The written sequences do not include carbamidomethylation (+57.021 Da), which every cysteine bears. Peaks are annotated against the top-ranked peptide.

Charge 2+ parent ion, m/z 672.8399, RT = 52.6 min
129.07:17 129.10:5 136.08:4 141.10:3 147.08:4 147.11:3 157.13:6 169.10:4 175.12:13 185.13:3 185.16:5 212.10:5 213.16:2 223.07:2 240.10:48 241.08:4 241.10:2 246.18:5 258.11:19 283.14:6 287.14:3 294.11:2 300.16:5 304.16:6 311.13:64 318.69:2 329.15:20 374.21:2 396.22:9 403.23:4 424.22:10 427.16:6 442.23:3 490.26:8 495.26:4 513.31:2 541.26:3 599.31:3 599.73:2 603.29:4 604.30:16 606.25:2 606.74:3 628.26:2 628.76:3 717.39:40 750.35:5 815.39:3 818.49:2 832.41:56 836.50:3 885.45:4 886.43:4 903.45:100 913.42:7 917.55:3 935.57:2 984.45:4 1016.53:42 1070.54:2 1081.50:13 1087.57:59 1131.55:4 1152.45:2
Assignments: 175.12: y1, 304.16: y2, 403.23: y3, 490.26: y4, 604.30: y5, 717.39: y6, 832.41: y7, 903.45: y8, 1016.53: y9, 1087.57: y10, 258.11: b2, 329.15: b3, 287.14: y2-NH3, 815.39: y7-NH3, 885.45: y8-H2O, 886.43: y8-NH3, 1070.54: y10-NH3, 599.31: y11-H2O^2, 240.10: b2-H2O, 241.08: b2-NH3, 311.13: b3-H2O, 424.22: b4-H2O, 495.26: b5-H2O, 157.13: int. AL-CO, 185.13: int. AL, 300.16: int. LAD
Interpretation: EQALADLNSVER (prob. 0.99)
Modified residues: none; Elemental formula: C55H93N17O22; Mass error: -2.1 ppm; Intensity explained: 77%; Bond coverage: 10 of 11; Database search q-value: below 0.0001; Source protein: Transforming acidic coiled-coil-containing protein 1 (TACC1, O75410); Taxon: Homo sapiens; Observed mass: 1343.665 Da; Residues the ladder does not order: E1-Q2
Likely also present: KVTHAVVTVPAYFNDAQR/3 at m/z 672.69, with 374.21: y3, 603.29: y5, 750.35: y6, 836.50: b8, 935.57: b9, 984.45: y8, 1081.50: y9

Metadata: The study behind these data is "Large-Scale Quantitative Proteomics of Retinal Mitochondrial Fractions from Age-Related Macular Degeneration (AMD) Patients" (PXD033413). Sample origin: Homo sapiens. The sample: material: retinal pigment epithelium, organelle-enriched fraction; clinical group: early AMD (Minnesota Grading System stage 2). The protease here was trypsin. The data come from Orbitrap Fusion Lumos.